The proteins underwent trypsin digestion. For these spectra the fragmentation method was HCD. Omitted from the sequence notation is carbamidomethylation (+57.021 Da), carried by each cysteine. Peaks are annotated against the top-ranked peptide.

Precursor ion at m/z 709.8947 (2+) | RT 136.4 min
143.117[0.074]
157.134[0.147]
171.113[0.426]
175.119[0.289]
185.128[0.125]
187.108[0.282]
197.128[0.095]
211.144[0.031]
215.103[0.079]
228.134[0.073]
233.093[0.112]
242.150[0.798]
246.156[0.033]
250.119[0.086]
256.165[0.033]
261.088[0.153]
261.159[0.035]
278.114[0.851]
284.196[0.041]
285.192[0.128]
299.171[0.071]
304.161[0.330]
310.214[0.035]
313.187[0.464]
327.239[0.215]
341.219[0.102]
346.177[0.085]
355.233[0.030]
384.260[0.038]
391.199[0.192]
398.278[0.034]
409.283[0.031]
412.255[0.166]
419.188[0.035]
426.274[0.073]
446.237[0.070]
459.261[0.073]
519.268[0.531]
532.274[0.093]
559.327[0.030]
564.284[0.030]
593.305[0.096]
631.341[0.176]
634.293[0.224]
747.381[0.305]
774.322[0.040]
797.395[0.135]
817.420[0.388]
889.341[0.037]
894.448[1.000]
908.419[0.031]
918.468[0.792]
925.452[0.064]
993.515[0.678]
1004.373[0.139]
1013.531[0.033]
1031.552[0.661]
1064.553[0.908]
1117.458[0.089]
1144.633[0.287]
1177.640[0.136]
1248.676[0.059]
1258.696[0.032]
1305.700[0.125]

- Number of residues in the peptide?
  13 residues.

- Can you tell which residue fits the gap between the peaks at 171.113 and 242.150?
  Gap of 71.037 observed, consistent with residue mass 71.037 for alanine (A).

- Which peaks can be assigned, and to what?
  - 175.119: y1 +R
- 246.156: y2 +A
- 519.268: y4 +SW
- 634.293: y5 +D
- 747.381: y6 +L
- 894.448: y7 +F
- 993.515: y8 +V
- 1064.553: y9 +A
- 1177.640: y10 +I
- 1248.676: y11 +A
- 1305.700: y12 +G
- 171.113: b2 +IG
- 242.150: b3 +A
- 355.233: b4 +I
- 426.274: b5 +A
- 143.117: a2
- 327.239: a4
- 398.278: a5
- 157.134: int. AI-CO
- 185.128: int. AI
- 256.165: int. AIA
- 261.159: int. FL
- 284.196: int. IAV
- 313.187: int. GAIA

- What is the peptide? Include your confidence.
  IGAIAVFLDSWAR (very strong)

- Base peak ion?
  Identity of m/z 894.448: y7 - the last 7 residues (FLDSWAR), charge 1+.